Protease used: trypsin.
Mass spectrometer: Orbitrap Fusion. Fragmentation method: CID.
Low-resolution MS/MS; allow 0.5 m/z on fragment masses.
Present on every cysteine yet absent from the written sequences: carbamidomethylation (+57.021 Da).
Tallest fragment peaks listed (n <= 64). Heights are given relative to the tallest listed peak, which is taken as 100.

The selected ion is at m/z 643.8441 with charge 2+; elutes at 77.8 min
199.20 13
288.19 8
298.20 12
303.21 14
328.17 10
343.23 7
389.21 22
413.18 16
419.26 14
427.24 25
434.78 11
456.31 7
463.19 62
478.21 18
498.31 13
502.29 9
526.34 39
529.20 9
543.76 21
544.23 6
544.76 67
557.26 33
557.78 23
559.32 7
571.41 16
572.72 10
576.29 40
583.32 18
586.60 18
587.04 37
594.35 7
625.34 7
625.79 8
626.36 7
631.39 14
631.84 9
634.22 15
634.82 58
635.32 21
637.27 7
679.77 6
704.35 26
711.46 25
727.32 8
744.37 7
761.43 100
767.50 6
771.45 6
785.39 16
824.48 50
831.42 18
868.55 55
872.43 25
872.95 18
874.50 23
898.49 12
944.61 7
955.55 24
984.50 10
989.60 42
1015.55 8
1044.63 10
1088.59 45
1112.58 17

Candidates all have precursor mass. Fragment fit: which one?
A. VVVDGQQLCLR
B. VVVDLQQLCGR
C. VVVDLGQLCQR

C

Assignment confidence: 99%
Assigned peaks: b2 = 199.20 | b3 = 298.20 | y2 = 303.21 | b4 = 413.18 | y3 = 463.19 | a5 = 498.31 | b5 = 526.34 | y9 2+ = 544.76 | y4-NH3 = 559.32 | y4 = 576.29 | b6 = 583.32 | y10 2+ = 594.35 | p-H2O 2+ = 634.82 | y5 = 704.35 | b7 = 711.46 | y6-NH3 = 744.37 | y6 = 761.43 | b8 = 824.48 | y7 = 874.50 | b9 = 984.50 | y8 = 989.60 | y9 = 1088.59 | b10 = 1112.58